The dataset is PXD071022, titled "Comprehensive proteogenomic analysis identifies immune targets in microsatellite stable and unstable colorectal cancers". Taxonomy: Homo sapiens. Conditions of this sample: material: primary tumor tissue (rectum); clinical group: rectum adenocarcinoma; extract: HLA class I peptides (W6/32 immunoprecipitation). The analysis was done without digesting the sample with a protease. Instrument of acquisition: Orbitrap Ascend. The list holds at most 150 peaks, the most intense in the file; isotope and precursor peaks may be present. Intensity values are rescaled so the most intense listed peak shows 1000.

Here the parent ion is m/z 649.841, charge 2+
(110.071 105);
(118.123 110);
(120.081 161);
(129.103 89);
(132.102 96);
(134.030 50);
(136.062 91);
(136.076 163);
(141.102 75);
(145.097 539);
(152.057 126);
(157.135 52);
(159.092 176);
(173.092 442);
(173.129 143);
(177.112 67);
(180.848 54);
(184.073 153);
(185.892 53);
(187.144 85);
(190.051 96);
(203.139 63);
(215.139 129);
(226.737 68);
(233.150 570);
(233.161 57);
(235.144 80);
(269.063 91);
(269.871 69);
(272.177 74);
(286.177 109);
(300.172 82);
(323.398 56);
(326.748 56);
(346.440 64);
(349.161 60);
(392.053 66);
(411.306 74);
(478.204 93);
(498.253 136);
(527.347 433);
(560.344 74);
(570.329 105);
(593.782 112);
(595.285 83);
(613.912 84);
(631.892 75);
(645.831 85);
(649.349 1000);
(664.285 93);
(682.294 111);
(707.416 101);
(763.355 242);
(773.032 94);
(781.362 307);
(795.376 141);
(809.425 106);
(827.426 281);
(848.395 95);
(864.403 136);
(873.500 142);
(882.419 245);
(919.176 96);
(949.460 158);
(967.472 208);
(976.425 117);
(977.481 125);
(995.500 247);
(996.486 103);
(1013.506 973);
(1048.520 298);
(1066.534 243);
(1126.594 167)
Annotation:
110.071,H immonium
132.102,y1
145.097,a2
159.092,W immonium
173.092,b2
215.139,y2-H2O
233.150,y2
272.177,int(IW-CO)
286.177,b3
300.172,int(IW)
498.253,y8-H2O++
570.329,y5
827.426,y7
949.460,b8-H2O
967.472,b8
995.500,y8-H2O
996.486,y8-NH3
1013.506,y8
1048.520,b9-H2O
1066.534,b9
1126.594,y9
Putative peptide: TAIWEQHTVTL - 99%
Modifications: none | Monoisotopic mass: 1297.6667 Da | Protein: Tight junction protein 1 (TJP1, Q07157) | Protein positions: 16-26 | Protein's organism: Homo sapiens | Neutral mass: 1297.667 Da